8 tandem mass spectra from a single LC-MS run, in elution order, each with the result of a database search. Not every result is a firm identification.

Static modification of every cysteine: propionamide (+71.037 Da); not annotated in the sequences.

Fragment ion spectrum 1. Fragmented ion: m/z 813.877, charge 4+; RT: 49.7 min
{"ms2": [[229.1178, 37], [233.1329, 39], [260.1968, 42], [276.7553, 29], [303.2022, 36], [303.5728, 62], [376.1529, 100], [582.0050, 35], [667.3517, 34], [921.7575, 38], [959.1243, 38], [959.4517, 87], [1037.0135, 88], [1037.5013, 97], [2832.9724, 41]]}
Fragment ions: 260.1968 [y2], 1037.0135 [y17++], 959.1243 [y24+++], 229.1178 [b2], 376.1529 [b3], 959.4517 [y24+++ isotope]
Match: DLM[Oxidation]LEESDQTPTDKIENEEQDEQKEIK via the M+2 peak
Conf.: 0.55
Not ruled out: nothing close
Neutral mass: 3251.479 Da (M+2 peak)

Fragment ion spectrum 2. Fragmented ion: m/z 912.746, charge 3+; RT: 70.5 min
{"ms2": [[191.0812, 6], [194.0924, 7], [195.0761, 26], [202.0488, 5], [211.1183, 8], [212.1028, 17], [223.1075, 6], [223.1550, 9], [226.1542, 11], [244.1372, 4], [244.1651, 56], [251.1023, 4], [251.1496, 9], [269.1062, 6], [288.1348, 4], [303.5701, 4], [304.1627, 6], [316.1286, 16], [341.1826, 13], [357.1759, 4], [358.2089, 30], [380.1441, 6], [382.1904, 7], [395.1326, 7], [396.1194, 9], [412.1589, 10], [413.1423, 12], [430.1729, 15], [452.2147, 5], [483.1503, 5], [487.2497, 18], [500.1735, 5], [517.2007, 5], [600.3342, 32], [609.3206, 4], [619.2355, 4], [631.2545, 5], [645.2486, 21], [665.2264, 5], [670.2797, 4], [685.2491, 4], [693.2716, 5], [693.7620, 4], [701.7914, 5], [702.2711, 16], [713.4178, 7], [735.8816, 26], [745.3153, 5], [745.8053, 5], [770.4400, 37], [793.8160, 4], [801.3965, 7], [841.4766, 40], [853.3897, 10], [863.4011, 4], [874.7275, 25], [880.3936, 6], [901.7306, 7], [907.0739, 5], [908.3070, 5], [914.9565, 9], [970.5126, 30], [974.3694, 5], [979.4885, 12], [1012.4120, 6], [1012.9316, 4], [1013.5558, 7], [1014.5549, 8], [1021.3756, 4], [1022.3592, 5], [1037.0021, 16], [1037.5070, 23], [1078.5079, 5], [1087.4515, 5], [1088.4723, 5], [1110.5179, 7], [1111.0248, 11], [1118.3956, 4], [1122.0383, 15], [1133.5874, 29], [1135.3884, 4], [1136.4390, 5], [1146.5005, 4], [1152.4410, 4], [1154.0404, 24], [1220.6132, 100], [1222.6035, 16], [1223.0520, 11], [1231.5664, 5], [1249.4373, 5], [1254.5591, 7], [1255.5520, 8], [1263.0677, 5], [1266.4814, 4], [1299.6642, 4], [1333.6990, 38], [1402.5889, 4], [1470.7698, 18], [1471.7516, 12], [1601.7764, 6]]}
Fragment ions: 244.1651 [y2], 358.2089 [y3], 487.2497 [y4], 600.3342 [y5], 713.4178 [y6], 770.4400 [y7], 841.4766 [y8], 970.5126 [y9], 1133.5874 [y10], 1220.6132 [y11], 1333.6990 [y12], 1470.7698 [y13], 735.8816 [y13++], 801.3965 [y14++], 914.9565 [y16++], 979.4885 [y17++], 1037.0021 [y18++], 1110.5179 [y19++], 1154.0404 [y20++], 1263.0677 [y21++], 874.7275 [y22+++], 212.1028 [b2], 430.1729 [b3], 517.2007 [b4], 908.3070 [b7], 1022.3592 [b8], 1266.4814 [b10], 702.2711 [b11++], 1012.4120 [b17++], 226.1542 [y2-H2O], 341.1826 [y3-NH3], 1122.0383 [y20-CH4SO++], 1254.5591 [y21-NH3++], 194.0924 [b2-H2O], 195.0761 [b2-NH3], 412.1589 [b3-H2O], 413.1423 [b3-NH3], 500.1735 [b4-NH3], 1249.4373 [b10-NH3], 693.2716 [b11-H2O++], 693.7620 [b11-NH3++], 793.8160 [b13-NH3++], 907.0739 [precursor-NH3+++], 223.1075 [internal-SY-CO], 223.1550 [internal-HI-CO], 251.1023 [internal-SY], 251.1496 [internal-HI], 269.1062 [internal-MH], 288.1348 [internal-PW[Dioxidation]-CO], 316.1286 [internal-PW[Dioxidation]], 357.1759 [internal-ENL], 380.1441 [internal-SYE], 382.1904 [internal-LMH], 665.2264 [internal-PW[Dioxidation]SM[Oxidation]D], 1037.5070 [y18++ isotope], 1111.0248 [y19++ isotope]
Match: NPW[Dioxidation]SM[Oxidation]DENLMHISYEAGILENPK
Conf.: 0.90
Not ruled out: nothing close
Elemental formula: C118H178N30O41S2
Share of listed intensity explained: 76%
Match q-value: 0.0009
Species: Bos taurus
Neutral mass: 2735.216 Da

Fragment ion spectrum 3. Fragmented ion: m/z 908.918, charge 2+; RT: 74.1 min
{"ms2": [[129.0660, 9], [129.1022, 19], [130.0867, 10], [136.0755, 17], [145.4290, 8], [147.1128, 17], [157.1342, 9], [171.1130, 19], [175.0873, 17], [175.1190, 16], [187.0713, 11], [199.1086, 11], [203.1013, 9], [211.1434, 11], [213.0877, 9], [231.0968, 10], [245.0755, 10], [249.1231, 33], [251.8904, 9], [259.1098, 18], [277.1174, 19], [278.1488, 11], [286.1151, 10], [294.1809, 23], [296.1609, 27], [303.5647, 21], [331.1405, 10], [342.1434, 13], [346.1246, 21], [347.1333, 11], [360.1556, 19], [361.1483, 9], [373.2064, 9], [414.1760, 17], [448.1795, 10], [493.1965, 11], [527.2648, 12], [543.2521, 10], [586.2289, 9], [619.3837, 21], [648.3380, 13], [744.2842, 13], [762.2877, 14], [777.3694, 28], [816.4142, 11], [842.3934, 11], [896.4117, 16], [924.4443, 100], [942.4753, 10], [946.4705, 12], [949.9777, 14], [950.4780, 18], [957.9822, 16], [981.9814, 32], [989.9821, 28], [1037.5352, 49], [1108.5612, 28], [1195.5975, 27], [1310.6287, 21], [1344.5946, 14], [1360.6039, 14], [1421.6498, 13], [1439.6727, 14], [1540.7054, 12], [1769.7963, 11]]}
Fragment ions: 147.1128 [y1], 294.1809 [y2], 648.3380 [y6], 777.3694 [y7], 924.4443 [y8], 1037.5352 [y9], 1108.5612 [y10], 1195.5975 [y11], 1310.6287 [y12], 1439.6727 [y13], 1540.7054 [y14], 277.1174 [b2], 129.1022 [y1-H2O], 130.0867 [y1-NH3], 1421.6498 [y13-H2O], 259.1098 [b2-H2O], 360.1556 [b3-H2O], 762.2877 [b7-H2O], 249.1231 [a2], 203.1013 [internal-TE-CO], 213.0877 [internal-TE-H2O], 231.0968 [internal-TE], 245.0755 [internal-ED], 346.1246 [internal-TED]
Match: EFTEDSAIFEDGT[Dehydrated]VFK
Conf.: 0.50
Not ruled out: EFTEDSAIFED[Dehydrated]GTVFK (prob. 0.35)
The site of the modification is ambiguous.
Species: Bos taurus
Neutral mass: 1815.821 Da

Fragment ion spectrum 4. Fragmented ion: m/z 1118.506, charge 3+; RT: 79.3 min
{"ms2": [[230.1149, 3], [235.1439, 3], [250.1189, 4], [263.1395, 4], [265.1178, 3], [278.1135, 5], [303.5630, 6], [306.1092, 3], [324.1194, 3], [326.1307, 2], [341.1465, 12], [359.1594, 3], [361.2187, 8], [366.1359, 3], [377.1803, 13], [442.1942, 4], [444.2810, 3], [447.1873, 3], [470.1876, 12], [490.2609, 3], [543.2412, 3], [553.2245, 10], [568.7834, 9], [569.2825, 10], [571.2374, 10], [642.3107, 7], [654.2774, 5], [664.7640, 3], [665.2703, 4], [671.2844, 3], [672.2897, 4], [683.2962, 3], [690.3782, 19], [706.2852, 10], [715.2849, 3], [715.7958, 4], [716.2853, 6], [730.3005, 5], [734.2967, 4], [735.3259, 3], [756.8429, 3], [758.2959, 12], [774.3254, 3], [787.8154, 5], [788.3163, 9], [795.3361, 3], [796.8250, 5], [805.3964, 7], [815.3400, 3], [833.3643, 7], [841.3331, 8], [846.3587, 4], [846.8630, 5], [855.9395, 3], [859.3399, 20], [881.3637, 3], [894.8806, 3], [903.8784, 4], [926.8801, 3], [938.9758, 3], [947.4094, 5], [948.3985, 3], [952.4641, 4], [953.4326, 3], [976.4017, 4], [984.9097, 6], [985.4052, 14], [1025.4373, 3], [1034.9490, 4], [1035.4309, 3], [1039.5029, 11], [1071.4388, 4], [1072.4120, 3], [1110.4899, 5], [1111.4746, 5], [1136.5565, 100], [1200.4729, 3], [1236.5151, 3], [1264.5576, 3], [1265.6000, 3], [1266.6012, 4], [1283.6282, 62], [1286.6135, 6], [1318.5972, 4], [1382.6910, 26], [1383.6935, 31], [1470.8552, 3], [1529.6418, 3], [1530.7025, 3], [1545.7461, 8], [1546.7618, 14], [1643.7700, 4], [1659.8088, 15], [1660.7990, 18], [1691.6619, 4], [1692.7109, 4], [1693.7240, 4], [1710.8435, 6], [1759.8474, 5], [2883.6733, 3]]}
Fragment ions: 361.2187 [y3], 490.2609 [y4], 690.3782 [y6], 805.3964 [y7], 952.4641 [y8], 1039.5029 [y9], 1136.5565 [y10], 568.7834 [y10++], 1283.6282 [y11], 642.3107 [y11++], 1382.6910 [y12], 1545.7461 [y13], 1660.7990 [y14], 1759.8474 [y15], 326.1307 [b3], 758.2959 [b7], 859.3399 [b8], 1071.4388 [b10], 664.7640 [b12++], 715.2849 [b13++], 796.8250 [b14++], 846.3587 [b15++], 903.8784 [b16++], 985.4052 [b17++], 1034.9490 [b18++], 1265.6000 [y11-H2O], 1266.6012 [y11-NH3], 1643.7700 [y14-NH3], 953.4326 [y16-NH3++], 841.3331 [b8-H2O], 706.2852 [b13-H2O++], 787.8154 [b14-H2O++], 788.3163 [b14-NH3++], 894.8806 [b16-H2O++], 976.4017 [b17-H2O++], 730.3005 [a7], 235.1439 [internal-YV-CO], 263.1395 [internal-YV], 265.1178 [internal-TY], 341.1465 [internal-PDQ], 442.1942 [internal-TPDQ], 447.1873 [internal-PSFD], 470.1876 [internal-PDQE], 571.2374 [internal-PDQET], 734.2967 [internal-PDQETY], 569.2825 [y10++ isotope], 665.2703 [b12++ isotope], 846.8630 [b15++ isotope], 1383.6935 [y12 isotope], 1546.7618 [y13 isotope]
Match: GMHEM[Oxidation]GVTPDQETYVN[Deamidated]YVFPSFDSIESVR via the M+2 peak
Conf.: 0.65
Not ruled out: GMHEM[Oxidation]GVTPDQETYVNYVFPSFDSIESVR via the M+3 peak (prob. 0.20)
The extra dalton could be deamidation or an isotope peak.
Species: Bos taurus
Neutral mass: 3352.496 Da (M+2 peak)

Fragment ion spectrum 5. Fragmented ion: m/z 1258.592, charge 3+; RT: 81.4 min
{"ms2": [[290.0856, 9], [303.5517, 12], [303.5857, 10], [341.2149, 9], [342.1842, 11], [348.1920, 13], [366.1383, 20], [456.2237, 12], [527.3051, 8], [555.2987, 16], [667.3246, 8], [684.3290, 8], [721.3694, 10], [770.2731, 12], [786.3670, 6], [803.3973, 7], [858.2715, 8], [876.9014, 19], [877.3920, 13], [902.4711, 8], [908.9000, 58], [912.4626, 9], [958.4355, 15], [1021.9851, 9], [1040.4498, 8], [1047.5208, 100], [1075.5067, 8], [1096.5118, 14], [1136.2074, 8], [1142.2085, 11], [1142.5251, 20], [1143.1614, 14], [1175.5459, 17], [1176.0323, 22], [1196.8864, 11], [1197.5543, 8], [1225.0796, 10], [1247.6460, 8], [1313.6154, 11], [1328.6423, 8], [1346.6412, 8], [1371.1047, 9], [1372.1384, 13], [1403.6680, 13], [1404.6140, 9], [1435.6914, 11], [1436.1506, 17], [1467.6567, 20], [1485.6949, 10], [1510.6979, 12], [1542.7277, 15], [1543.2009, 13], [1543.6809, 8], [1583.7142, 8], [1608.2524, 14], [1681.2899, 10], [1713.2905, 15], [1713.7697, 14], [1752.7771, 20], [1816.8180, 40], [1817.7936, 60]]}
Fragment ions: 721.3694 [y6], 1047.5208 [y10], 1467.6567 [y14], 1816.8180 [y17], 908.9000 [y17++], 958.4355 [y18++], 1096.5118 [y20++], 1175.5459 [y22++], 1313.6154 [y24++], 1713.2905 [y31++], 1142.5251 [y31+++], 1196.8864 [y32+++], 348.1920 [b3], 1346.6412 [y13-CH4SO], 1403.6680 [y14-CH4SO], 876.9014 [y17-CH4SO++], 1681.2899 [y31-CH4SO++], 342.1842 [internal-PLM]
Match: ALYPLMN[Deamidated]VEDLYGTLYVPHDGTM[Oxidation]DPAGTCTSLAR via the M+1 peak
Conf.: 0.70
Not ruled out: ALYPLMNVEDLYGTLYVPHDGTM[Oxidation]DPAGTCTSLAR via the M+2 peak (prob. 0.20)
The extra dalton could be deamidation or an isotope peak.
Species: Bos taurus
Neutral mass: 3772.754 Da (M+1 peak)

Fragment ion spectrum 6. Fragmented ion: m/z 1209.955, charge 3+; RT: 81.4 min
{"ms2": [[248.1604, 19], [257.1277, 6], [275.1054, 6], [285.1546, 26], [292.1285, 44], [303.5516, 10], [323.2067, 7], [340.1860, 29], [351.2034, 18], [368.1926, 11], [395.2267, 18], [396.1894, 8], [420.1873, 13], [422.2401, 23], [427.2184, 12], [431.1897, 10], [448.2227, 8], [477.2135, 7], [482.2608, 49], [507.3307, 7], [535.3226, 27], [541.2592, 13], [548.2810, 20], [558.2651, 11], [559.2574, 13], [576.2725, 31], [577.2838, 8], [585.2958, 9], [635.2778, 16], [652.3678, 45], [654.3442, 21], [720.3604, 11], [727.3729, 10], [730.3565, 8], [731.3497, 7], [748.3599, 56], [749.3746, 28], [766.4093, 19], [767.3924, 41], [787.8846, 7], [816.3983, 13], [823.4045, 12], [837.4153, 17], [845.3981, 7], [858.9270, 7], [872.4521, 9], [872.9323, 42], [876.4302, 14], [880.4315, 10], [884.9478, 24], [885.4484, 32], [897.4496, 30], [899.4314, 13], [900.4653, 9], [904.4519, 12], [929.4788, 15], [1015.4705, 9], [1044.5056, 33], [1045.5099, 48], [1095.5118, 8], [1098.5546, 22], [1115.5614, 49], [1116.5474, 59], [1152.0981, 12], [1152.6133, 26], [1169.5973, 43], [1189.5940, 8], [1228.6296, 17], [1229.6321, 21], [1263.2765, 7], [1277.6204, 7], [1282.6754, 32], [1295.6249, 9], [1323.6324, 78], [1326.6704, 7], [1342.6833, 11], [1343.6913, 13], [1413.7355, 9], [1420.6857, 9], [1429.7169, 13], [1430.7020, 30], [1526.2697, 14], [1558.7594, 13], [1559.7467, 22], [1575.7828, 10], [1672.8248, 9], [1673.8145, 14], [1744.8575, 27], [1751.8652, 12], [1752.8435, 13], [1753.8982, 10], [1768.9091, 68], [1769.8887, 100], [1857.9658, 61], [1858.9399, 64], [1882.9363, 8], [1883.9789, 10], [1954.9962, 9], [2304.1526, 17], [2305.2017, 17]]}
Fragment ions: 248.1604 [y2], 395.2267 [y3], 482.2608 [y4], 652.3678 [y6], 766.4093 [y7], 897.4496 [y8], 1044.5056 [y9], 1115.5614 [y10], 1228.6296 [y11], 1342.6833 [y12], 1429.7169 [y13], 1558.7594 [y14], 1768.9091 [y16], 884.9478 [y16++], 1152.0981 [y22++], 292.1285 [b2], 420.1873 [b3], 477.2135 [b4], 576.2725 [b5], 1095.5118 [b10], 1323.6324 [b12], 1420.6857 [b13], 787.8846 [b15++], 1673.8145 [b16], 837.4153 [b16++], 1744.8575 [b17], 872.9323 [b17++], 1857.9658 [b18], 929.4788 [b18++], 1954.9962 [b19], 1430.7020 [b27++], 749.3746 [y7-NH3], 880.4315 [y8-NH3], 1751.8652 [y16-NH3], 876.4302 [y16-NH3++], 275.1054 [b2-NH3], 558.2651 [b5-H2O], 559.2574 [b5-NH3], 1282.6754 [b25-H2O++], 548.2810 [a5], 285.1546 [internal-QGV], 340.1860 [internal-PLE], 351.2034 [internal-PPGV], 422.2401 [internal-PPGVA], 427.2184 [internal-PLES], 535.3226 [internal-PPGVAL], 541.2592 [internal-PLESN], 635.2778 [internal-PEGVHD], 654.3442 [internal-PLESNL], 885.4484 [y16++ isotope], 1045.5099 [y9 isotope], 1229.6321 [y11 isotope], 1343.6913 [y12 isotope]
Match: YQQGVPEGVHDLPPGVALPLESNLAFMNGISFTK via the M+2 peak
Conf.: 0.85
Not ruled out: YQQGVPEGVHDLPPGVALPLESN[Deamidated]LAFMNGISFTK via the M+1 peak (prob. 0.10)
The extra dalton could be deamidation or an isotope peak.
Elemental formula: C165H253N41O49S
Share of listed intensity explained: 61%
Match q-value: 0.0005
Species: Bos taurus
Neutral mass: 3626.843 Da (M+2 peak)

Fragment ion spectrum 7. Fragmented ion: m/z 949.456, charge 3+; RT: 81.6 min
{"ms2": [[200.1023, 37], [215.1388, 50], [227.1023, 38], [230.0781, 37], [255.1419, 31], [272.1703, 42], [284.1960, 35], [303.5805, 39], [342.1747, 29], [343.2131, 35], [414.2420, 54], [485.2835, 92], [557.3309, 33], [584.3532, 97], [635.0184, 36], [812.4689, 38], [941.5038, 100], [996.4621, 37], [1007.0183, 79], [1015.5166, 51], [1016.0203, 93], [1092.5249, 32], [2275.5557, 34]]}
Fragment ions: 272.1703 [y2], 343.2131 [y3], 414.2420 [y4], 485.2835 [y5], 584.3532 [y6], 812.4689 [y8], 941.5038 [y9], 200.1023 [b2], 255.1419 [y2-NH3], 1092.5249 [y20-H2O++], 215.1388 [internal-IT], 284.1960 [internal-IVA]
Match: QAASICYITSTYASCSLEDIVAAAPR
Conf.: 0.90
Not ruled out: nothing close
Elemental formula: C122H196N32O42S2
Share of listed intensity explained: 56%
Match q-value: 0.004
Species: Bos taurus
Neutral mass: 2845.346 Da

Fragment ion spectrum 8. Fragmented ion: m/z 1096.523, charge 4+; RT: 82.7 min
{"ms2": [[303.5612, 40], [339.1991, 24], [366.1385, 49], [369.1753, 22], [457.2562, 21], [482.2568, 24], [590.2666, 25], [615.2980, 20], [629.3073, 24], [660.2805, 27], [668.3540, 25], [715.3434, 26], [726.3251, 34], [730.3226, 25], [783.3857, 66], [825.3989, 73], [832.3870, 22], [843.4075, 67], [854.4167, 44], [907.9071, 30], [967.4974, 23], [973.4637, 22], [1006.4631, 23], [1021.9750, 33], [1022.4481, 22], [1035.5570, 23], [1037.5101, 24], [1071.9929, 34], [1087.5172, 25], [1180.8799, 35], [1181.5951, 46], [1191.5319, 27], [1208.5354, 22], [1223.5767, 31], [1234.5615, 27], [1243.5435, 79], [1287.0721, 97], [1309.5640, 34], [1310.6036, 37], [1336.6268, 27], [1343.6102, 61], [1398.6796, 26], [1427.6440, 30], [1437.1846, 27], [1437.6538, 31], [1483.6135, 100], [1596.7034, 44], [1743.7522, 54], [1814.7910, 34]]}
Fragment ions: 832.3870 [y6], 1006.4631 [y8], 1309.5640 [y11], 1483.6135 [y12], 1596.7034 [y13], 1743.7522 [y14], 1814.7910 [y15], 907.9071 [y15++], 1021.9750 [y17++], 1243.5435 [y21++], 1287.0721 [y22++], 1343.6102 [y23++], 615.2980 [b6], 843.4075 [b8], 1181.5951 [b11], 1191.5319 [y20-NH3++], 1234.5615 [y21-H2O++], 1427.6440 [y25-H2O++], 369.1753 [b4-H2O], 482.2568 [b5-H2O], 726.3251 [b7-H2O], 825.3989 [b8-H2O], 339.1991 [internal-PQI]
Match: ELGSIDEVPQISLEDALSSQEVEVAFICSESSSHEDYIR via the M+1 peak
Conf.: 0.90
Not ruled out: nothing close
Elemental formula: C187H293N47O72S
Share of listed intensity explained: 56%
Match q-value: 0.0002
Species: Bos taurus
Neutral mass: 4382.063 Da (M+1 peak)

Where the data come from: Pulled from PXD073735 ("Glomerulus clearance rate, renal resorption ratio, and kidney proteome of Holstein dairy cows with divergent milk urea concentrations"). Material from Bos taurus was analysed. Experimental condition: strain: German Holstein; material: kidney cortex and medulla; medium: total mixed ration, 15% crude protein. The sample was digested using trypsin. Run on Q Exactive HF.